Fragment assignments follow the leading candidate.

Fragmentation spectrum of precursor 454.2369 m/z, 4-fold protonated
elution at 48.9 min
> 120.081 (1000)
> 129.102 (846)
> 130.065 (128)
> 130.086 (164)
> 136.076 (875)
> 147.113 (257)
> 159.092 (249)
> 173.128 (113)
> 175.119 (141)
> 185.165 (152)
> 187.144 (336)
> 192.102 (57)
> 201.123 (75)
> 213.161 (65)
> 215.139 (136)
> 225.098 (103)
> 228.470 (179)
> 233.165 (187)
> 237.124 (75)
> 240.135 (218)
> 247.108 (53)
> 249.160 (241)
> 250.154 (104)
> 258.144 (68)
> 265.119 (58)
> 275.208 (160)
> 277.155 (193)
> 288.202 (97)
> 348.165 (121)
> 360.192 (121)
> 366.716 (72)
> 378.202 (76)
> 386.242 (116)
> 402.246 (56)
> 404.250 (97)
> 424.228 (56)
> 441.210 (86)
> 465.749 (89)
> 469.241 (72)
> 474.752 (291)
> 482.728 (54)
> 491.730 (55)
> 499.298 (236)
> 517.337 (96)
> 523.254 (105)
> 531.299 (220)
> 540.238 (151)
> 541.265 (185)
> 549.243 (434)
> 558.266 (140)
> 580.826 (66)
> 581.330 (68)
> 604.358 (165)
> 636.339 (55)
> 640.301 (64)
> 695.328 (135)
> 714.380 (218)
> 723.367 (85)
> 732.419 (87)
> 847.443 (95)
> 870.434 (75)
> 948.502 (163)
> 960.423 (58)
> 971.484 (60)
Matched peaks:
147.113  y1 +K
275.208  y2 +K
404.250  y3 +E
517.337  y4 +L
225.098  b2 +HS
558.266  b5 +SVF
695.328  b6 +H
348.165  b6²⁺
441.210  b7²⁺ +W
491.730  b8²⁺ +T
549.243  b9²⁺ +D
129.102  y1-H2O
130.086  y1-NH3
386.242  y3-H2O
482.728  b8-H2O²⁺
540.238  b9-H2O²⁺
640.301  b11-H2O²⁺
120.081  imm. F
159.092  imm. W
Peptide matches:
#1 HSSVFHWTDLSLEKK (99%)
PTMs: none; Calculated mass: 1812.9159 Da; Intensity explained: 41%; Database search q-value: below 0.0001; From protein: Zinc finger protein 644 (ZNF644, Q9H582); Precursor neutral mass: 1812.918 Da

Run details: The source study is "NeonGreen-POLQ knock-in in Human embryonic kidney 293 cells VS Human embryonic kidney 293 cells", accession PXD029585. Origin (species): Homo sapiens. Conditions of this sample: strain: HEK-293T; material: nuclear extract; extract: mNeonGreen-Trap immunoprecipitation. Protein cleavage by trypsin. Instrument: Orbitrap Exploris 480 (fragmentation by HCD).